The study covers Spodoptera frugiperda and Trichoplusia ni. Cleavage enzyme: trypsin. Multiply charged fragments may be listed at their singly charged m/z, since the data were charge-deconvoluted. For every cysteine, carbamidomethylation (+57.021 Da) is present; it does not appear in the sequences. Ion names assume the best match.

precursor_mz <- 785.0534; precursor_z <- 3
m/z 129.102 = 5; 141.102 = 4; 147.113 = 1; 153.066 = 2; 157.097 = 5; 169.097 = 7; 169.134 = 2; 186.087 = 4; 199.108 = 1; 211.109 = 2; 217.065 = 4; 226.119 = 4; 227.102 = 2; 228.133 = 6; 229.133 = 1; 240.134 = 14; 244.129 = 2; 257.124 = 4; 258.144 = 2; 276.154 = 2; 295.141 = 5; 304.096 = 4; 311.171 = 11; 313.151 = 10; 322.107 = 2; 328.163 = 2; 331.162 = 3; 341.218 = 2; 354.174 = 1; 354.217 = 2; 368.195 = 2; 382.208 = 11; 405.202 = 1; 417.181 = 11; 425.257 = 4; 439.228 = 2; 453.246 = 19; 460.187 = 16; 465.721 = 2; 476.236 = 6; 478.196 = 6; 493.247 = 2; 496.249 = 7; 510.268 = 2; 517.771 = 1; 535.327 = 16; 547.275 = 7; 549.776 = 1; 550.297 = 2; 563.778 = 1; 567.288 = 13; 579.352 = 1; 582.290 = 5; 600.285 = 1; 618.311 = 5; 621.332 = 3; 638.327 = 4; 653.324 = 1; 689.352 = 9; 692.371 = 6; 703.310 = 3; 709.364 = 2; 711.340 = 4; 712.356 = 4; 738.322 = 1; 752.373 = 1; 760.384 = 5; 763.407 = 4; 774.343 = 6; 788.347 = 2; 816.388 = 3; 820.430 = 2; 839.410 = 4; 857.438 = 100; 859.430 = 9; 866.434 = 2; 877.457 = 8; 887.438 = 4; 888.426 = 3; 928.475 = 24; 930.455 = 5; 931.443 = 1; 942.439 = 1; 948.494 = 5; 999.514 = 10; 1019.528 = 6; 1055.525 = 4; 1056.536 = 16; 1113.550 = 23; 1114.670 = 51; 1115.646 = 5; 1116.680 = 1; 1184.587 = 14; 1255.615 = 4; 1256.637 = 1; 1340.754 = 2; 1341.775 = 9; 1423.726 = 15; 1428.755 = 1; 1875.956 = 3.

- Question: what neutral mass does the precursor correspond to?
  Mass (neutral) 2352.138 Da, computed as (m/z − 1.00728) × 3.

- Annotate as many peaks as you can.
  857.438 -> y9, 928.475 -> y10, 1113.550 -> y13, 453.246 -> internal PVGGAA, 460.187 -> b4-18, 1056.536 -> y12, 1423.726 -> y17, 1184.587 -> y14, 240.134 -> internal AAP, 382.208 -> internal PVGGA, 311.171 -> internal PVGG, 313.151 -> b3-18, 999.514 -> y11, 689.352 -> y7, 169.097 -> internal AP, 547.275 -> y5, 478.196 -> b4, 476.236 -> y4, 157.097 -> b1, 618.311 -> y6, 129.102 -> a1, 760.384 -> y8, 141.102 -> internal AP-28, 304.096 -> internal SSM(+15.99)-18, 226.119 -> b2-18, 257.124 -> internal GGAA, 1255.615 -> y15, 1055.525 -> y25^2, 186.087 -> internal GGA, 712.356 -> y17^2, 1875.956 -> y23, 331.162 -> b3, 244.129 -> b2, 322.107 -> internal SSM(+15.99), 368.195 -> internal PAAAG, 276.154 -> y2, 866.434 -> b10-64, 258.144 -> y2-18, 788.347 -> b8, 405.202 -> y3, 147.113 -> y1

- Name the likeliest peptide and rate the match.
  1) (+43.01)-LSSM(+15.99)PVGGAAPAAAGGAAPAAAAAEEK, highly likely, 90%

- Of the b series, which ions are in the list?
  b1, b2, b3, b4 and b8.

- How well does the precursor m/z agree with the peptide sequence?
  +0.2 ppm, based on a calculated m/z of 785.0533.